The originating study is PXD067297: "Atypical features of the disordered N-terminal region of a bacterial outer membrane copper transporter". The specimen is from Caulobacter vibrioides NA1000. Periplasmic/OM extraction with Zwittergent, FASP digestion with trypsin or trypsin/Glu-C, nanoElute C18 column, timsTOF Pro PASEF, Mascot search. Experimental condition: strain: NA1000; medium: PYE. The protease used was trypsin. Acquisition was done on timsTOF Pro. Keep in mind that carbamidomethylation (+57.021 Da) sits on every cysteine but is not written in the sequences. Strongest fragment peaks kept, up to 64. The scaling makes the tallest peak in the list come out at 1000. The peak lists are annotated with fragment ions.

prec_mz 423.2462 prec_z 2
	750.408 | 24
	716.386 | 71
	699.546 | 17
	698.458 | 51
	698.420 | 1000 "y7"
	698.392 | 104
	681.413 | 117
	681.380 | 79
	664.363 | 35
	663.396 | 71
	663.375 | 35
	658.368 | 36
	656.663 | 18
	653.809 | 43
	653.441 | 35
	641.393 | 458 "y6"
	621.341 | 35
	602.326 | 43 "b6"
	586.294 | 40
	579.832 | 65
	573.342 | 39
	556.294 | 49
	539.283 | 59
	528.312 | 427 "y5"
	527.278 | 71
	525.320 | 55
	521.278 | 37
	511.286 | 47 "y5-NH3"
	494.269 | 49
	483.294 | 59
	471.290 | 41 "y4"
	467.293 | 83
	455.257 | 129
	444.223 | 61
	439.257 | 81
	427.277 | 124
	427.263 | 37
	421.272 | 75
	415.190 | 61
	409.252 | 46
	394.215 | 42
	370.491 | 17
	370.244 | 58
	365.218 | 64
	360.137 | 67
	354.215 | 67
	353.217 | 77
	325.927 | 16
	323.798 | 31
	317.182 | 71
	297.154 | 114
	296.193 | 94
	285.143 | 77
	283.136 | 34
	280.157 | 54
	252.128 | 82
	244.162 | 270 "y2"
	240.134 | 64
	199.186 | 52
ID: FGLGNLPK
P(correct): 99%
Elemental formula: C40H64N10O10; Mass error: -3.4 ppm; Backbone bonds with an ion: 5 of 7; Source protein: Zinc-dependent metalloprotease, MMP subfamily 2 (CCNA_03467, A0A0H3CF07); Position in protein: 562-569